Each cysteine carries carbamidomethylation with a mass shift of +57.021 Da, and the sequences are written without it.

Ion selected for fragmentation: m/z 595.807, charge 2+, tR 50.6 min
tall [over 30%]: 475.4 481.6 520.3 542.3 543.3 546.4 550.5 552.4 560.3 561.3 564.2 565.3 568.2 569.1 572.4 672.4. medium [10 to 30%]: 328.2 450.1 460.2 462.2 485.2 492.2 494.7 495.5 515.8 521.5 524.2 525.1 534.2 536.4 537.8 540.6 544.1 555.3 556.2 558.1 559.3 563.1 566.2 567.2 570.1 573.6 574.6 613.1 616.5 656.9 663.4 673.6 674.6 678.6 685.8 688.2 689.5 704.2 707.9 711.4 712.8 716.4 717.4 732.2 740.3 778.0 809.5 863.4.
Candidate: DLVM[Oxidation]GSSPQLK (prob. 90%)
Calculated monoisotopic mass: 1189.6013 Da | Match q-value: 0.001 | Protein: Ankyrin repeat domain-containing protein SOWAHC (SOWAHC, Q53LP3) | Location: 207-217 | Measured neutral mass: 1189.599 Da | Residues the ladder does not order: D1-V3, G5-S6, P8-K11
Interpreted peaks:
ion	m/z
b4	475.4
y5	572.4
y7	716.4
y4	485.2
y8	863.4
y5 M+1	573.6
b3	328.2

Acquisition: organism=Homo sapiens. Recorded for this sample: strain: 38HK (HPV38 E6/E7-transformed keratinocytes); material: nuclear protein extract; extract: tandem affinity purification (IgG then calmodulin). The enzyme used for digestion was trypsin. The fragmentation method was CID, and the measurements were made on LTQ Orbitrap Elite. MS2 resolution: low (0.5 m/z tolerance).